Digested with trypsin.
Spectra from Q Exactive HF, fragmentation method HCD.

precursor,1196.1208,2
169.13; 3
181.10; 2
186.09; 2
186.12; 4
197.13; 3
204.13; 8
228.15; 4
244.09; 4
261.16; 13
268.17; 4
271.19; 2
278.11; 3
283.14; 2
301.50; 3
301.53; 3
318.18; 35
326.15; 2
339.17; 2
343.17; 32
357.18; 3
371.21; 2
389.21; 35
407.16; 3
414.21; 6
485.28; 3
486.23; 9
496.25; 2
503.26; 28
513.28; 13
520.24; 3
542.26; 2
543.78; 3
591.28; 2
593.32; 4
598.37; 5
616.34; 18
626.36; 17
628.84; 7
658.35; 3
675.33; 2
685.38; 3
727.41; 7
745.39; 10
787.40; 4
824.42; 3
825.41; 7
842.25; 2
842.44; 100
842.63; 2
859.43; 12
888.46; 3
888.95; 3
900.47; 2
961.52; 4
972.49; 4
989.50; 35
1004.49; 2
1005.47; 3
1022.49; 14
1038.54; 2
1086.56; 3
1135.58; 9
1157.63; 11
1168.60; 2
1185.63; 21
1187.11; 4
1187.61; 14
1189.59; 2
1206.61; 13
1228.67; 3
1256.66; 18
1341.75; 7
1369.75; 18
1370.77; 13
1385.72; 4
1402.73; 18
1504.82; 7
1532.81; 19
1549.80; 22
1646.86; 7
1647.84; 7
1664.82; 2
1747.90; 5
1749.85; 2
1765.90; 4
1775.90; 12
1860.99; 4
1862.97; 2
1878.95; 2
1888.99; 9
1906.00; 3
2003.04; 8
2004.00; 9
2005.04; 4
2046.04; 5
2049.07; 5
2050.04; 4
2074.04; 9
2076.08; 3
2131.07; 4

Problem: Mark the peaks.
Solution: 204.13 y2 +GK, 261.16 y3 +G, 318.18 y4 +G, 389.21 y5 +A, 503.26 y6 +N, 616.34 y7 +L, 745.39 y8 +E, 859.43 y9 +N, 1022.49 y10 +Y, 1135.58 y11 +L, 1206.61 y12 +A, 1402.73 y14 +PV, 1549.80 y15 +F, 1664.82 y16 +D, 1878.95 y18 +IT, 2049.07 y20 +AV, 228.15 b2 +RA, 343.17 b3 +D, 414.21 b4 +A, 513.28 b5 +V, 626.36 b6 +I, 727.41 b7 +T, 842.44 b8 +D, 989.50 b9 +F, 1086.56 b10 +P, 1185.63 b11 +V, 593.32 b11++, 1256.66 b12 +A, 628.84 b12++, 1369.75 b13 +L, 685.38 b13++, 1532.81 b14 +Y, 1646.86 b15 +N, 1775.90 b16 +E, 888.46 b16++, 1888.99 b17 +L, 2003.04 b18 +N, 2074.04 b19 +A, 2131.07 b20 +G, 186.12 y2-H2O, 486.23 y6-NH3, 1004.49 y10-H2O, 1005.47 y10-NH3, 1189.59 y12-NH3, 326.15 b3-NH3, 496.25 b5-NH3, 824.42 b8-H2O, 825.41 b8-NH3, 1168.60 b11-NH3, 485.28 a5, 598.37 a6, 961.52 a9, 1157.63 a11, 1228.67 a12, 1341.75 a13, 1504.82 a14, 1747.90 a16, 1860.99 a17, 1187.11 precursor-H2O++, 1187.61 precursor-NH3++, 169.13 internal PV-CO, 186.09 internal NA, 197.13 internal PV, 244.09 internal NE, 268.17 internal PVA, 278.11 internal YN, 339.17 internal NEL-H2O, 357.18 internal NEL, 407.16 internal YNE, 520.24 internal LYNE

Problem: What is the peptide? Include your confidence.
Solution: RADAVITDFPVALYNELNAGGGK (prob. 0.99)

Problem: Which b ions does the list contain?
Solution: b2, b3, b4, b5, b6, b7, b8, b9, b10, b11, b12, b13, b14, b15, b16, b17, b18, b19 and b20.

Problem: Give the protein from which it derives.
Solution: ABC transporter substrate-binding protein (OGH68_24620, A0ABY6IDS4), residues 228 to 250.